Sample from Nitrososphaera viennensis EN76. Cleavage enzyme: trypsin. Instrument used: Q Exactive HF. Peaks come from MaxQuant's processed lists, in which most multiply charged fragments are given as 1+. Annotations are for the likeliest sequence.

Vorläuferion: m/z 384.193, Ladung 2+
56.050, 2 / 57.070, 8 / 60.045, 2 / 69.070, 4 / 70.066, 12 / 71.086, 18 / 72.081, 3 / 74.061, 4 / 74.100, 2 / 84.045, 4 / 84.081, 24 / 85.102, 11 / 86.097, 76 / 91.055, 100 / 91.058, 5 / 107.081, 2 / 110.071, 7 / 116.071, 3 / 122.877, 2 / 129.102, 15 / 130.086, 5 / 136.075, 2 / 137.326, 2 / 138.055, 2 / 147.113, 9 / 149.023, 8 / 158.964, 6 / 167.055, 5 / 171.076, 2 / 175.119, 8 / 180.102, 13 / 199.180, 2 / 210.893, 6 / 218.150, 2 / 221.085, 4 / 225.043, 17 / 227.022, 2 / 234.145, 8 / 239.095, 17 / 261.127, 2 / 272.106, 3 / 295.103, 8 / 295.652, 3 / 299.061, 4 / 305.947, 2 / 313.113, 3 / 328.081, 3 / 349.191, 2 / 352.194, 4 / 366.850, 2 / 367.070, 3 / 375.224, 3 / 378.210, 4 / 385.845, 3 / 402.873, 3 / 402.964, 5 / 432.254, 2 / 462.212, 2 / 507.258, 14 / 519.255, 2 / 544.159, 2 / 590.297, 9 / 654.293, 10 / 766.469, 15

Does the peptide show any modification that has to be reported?
Yes, it is modified: oxidation on M2.

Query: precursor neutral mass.
766.371 Da, from (m/z − 1.00728) × 2.

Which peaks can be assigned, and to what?
m/z 86.097: imm. L/I
m/z 84.081: imm. K-NH3
m/z 129.102: y1-H2O
m/z 507.258: y5
m/z 654.293: y6
m/z 147.113: y1
m/z 590.297: y6-CH4SO
m/z 130.086: y1-NH3
m/z 352.194: parent-CH4SO^2+
m/z 261.127: b2
m/z 349.191: y3
m/z 218.150: y2
m/z 60.045: imm. S

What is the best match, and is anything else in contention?
IM[Oxidation]ASMAK [near certain, 99%]

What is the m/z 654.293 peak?
Peak at m/z 654.293, assigned y6: the last 6 residues (MASMAK), charge 1+.

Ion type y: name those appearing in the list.
y1, y2, y3, y5 and y6.

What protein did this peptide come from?
Archaeal A1A0-type ATP synthase, subunit C (atpC, A0A060HTY0), residues 343 to 349.

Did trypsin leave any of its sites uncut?
There are none.